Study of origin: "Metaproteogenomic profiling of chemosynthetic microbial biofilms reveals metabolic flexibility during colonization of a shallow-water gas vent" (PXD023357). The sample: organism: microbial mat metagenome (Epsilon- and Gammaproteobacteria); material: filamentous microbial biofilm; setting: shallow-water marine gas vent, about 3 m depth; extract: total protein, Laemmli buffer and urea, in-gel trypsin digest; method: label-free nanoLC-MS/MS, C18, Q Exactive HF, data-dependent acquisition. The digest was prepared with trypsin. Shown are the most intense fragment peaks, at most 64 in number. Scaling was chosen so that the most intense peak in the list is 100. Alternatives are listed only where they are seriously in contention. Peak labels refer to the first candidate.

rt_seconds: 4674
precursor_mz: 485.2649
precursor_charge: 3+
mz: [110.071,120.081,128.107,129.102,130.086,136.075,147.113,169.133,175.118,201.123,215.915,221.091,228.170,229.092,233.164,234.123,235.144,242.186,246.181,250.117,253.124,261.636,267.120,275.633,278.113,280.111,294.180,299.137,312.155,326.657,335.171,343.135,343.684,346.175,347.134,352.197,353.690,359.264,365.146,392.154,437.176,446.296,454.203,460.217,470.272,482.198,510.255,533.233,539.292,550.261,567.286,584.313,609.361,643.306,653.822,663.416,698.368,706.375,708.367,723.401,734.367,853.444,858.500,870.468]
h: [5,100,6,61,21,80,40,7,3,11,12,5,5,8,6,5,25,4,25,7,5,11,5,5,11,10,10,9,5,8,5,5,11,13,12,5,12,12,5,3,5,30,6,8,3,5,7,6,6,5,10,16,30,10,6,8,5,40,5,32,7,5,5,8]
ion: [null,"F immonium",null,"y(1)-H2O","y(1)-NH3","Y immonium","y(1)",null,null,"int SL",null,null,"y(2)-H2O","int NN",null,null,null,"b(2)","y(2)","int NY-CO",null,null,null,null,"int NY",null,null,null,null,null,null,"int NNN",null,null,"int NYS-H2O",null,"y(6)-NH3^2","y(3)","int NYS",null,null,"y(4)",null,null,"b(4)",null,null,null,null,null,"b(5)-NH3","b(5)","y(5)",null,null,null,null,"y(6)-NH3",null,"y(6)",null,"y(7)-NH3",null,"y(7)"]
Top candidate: IKNNNFNYSLVK (confident)
Bond coverage: 9 of 11
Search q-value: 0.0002
Residues the ladder does not order: I1-K2